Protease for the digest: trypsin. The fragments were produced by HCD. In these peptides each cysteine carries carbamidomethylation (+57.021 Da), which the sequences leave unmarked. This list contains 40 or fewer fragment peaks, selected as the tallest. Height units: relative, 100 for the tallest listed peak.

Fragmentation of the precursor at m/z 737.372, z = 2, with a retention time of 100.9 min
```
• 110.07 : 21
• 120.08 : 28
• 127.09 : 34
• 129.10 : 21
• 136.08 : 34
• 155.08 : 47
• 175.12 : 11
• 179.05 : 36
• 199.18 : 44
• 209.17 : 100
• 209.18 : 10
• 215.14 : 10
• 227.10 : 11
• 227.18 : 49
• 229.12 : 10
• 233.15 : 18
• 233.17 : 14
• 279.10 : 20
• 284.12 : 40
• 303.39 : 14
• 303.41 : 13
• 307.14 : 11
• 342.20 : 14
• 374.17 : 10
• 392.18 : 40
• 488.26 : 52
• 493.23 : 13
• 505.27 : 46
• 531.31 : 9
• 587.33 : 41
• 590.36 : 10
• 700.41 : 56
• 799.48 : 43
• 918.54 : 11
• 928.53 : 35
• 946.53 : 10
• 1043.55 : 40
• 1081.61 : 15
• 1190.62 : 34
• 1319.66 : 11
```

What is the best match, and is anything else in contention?
1. GPEFDEVLVGQGAR, 99%

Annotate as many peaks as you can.
y1 175.12, y5 488.26, y6 587.33, y7 700.41, y8 799.48, y9 928.53, y10 1043.55, y11 1190.62, y12 1319.66, b2 155.08, b3 284.12, a2 127.09, PE internal 227.10, EV internal 229.12, EVL internal 342.20, PEF internal 374.17, Imm-F 120.08

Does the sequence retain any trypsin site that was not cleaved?
None present.

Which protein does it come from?
ATP-dependent zinc metalloprotease YME1L (YME1L, F3YDF1), residues 370 to 383.